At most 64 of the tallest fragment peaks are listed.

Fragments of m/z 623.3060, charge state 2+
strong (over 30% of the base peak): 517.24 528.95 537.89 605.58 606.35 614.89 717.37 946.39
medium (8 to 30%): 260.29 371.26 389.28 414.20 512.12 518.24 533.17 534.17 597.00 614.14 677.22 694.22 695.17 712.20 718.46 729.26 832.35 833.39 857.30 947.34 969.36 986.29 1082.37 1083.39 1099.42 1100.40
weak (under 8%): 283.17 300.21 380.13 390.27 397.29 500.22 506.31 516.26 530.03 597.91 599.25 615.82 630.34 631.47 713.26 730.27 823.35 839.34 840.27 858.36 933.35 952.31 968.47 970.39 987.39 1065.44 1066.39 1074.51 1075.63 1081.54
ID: GNQNDSIQEIK, 99%
Chemical formula: C50H84N16O21
Calculated mass: 1244.5997 Da
Backbone bonds with an ion: 9 of 10
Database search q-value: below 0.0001
Neutral mass: 1244.597 Da
Peak assignments: 260.29 y2+; 283.17 b3-NH3+; 371.26 y3-H2O+; 389.28 y3+; 390.27 y3+ isotope; 414.20 b4+; 500.22 y4-NH3+; 512.12 b5-NH3+; 517.24 y4+; 518.24 y4+ isotope; 528.95 b5+ or y9-H2O++; 537.89 y9++; 599.25 b6-NH3+; 614.14 prec-H2O++; 630.34 y5+; 712.20 b7-NH3+; 713.26 b7-NH3+ isotope; 717.37 y6+; 718.46 y6+ isotope; 729.26 b7+; 730.27 b7+ isotope; 832.35 y7+; 833.39 y7+ isotope; 839.34 b8-H2O+; 840.27 b8-NH3+; 857.30 b8+; 858.36 b8+ isotope; 946.39 y8+; 947.34 y8+ isotope; 968.47 b9-H2O+; 969.36 b9-NH3+; 970.39 b9-NH3+ isotope; 986.29 b9+; 987.39 b9+ isotope; 1074.51 y9+; 1075.63 y9+ isotope; 1081.54 b10-H2O+; 1082.37 b10-NH3+; 1083.39 b10-NH3+ isotope; 1099.42 b10+; 1100.40 b10+ isotope

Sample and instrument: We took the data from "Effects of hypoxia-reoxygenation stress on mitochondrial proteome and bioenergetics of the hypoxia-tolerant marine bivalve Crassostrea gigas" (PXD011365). The sample is from Magallana gigas. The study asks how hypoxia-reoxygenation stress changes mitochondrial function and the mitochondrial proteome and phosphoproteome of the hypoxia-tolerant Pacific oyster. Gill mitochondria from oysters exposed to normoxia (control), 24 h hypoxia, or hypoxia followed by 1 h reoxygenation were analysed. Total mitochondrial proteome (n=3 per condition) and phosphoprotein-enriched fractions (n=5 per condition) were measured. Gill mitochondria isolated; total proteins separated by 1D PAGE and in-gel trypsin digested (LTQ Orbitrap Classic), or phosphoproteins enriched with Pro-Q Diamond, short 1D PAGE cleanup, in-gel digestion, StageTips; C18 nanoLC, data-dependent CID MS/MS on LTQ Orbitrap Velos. Sample details: material: gill mitochondria; extract: phosphoprotein-enriched mitochondrial proteins. Proteins were cut into peptides with trypsin. Low-resolution MS/MS; allow 0.5 m/z on fragment masses.